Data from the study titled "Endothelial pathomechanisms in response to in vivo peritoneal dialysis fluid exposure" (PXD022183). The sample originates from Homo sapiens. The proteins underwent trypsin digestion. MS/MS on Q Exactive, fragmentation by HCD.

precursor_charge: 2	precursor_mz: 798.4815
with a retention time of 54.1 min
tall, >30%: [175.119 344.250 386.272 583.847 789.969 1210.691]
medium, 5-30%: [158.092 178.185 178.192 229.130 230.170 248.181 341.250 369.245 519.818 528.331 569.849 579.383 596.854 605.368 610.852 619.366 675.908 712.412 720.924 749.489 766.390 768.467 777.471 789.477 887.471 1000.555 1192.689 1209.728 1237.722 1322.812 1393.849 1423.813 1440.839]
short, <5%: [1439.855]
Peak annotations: y1+ (175.119), y9+ (887.471), y10+ (1000.555), y12+ (1210.691), b1+ (386.272), b8++ (519.818), b9++ (583.847), b10+ (1237.722), b10++ (619.366), b11++ (675.908), y1-NH3+ (158.092), y2-NH3+ (229.130), y12-H2O+ (1192.689), b3-NH3+ (579.383), b5-NH3+ (749.489), b10-NH3++ (610.852), a10+ (1209.728), precursor-H2O++ (789.477), precursor-NH3++ (789.969), whole tag (230.170)
Proposed sequence: [TMT6plex]-RPLLGASNQALAR
Match probability: 0.99
Molecular formula: C66[13C]4H123N22[15N]O19; Precursor mass error: +0.9 ppm; Explained intensity: 63%; Bond coverage: 8 of 12; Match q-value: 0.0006; Neutral mass: 1594.948 Da; Residues whose order the peaks leave open: P2-L3, G5-N8